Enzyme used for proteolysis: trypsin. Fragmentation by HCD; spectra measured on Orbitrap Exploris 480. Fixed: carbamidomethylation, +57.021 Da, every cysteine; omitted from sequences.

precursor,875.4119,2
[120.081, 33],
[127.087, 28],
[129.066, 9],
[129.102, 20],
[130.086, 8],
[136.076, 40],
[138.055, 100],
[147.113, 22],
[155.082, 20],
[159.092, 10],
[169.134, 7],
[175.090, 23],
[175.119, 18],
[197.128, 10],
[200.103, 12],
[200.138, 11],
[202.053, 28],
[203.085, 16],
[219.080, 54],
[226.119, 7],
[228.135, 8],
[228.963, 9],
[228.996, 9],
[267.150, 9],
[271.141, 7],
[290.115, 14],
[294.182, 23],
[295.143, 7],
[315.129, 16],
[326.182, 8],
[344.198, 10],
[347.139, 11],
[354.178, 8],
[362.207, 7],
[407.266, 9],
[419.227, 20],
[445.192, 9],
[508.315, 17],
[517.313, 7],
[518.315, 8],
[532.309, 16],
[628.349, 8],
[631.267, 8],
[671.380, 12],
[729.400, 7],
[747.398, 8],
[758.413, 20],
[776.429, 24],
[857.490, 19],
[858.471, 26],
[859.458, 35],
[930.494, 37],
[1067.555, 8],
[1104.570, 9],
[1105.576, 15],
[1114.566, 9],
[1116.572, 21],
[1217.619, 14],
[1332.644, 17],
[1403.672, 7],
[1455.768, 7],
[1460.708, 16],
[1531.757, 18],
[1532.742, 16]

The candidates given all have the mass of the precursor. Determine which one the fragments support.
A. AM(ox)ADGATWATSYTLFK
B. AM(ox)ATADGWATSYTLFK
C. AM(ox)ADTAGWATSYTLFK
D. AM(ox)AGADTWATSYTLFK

Choice D (AM(ox)AGADTWATSYTLFK). Tally of matched b and y ions: 14 for A, 13 for B, 13 for C and 17 for D.

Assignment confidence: 0.99
Assignments: b2 (219.080), imm(Y) (136.076), y8 (930.494), y7 (859.458), imm(F) (120.081), y2 (294.182), y1 (147.113), y9 (1116.572), y1-H2O (129.102), y6 (758.413), b2-CH4SO (155.082), y14 (1531.757), y4 (508.315), y11 (1332.644), int. AGAD (315.129), y13 (1460.708), b3 (290.115), y10 (1217.619), int. AGA (200.103), y5 (671.380), b4 (347.139), imm(W) (159.092), int. TLF-H2O (344.198), y3 (407.266), int. AG (129.066), b5-CH4SO (354.178), y1-NH3 (130.086), b3-CH4SO (226.119), y12 (1403.672), int. TLF (362.207)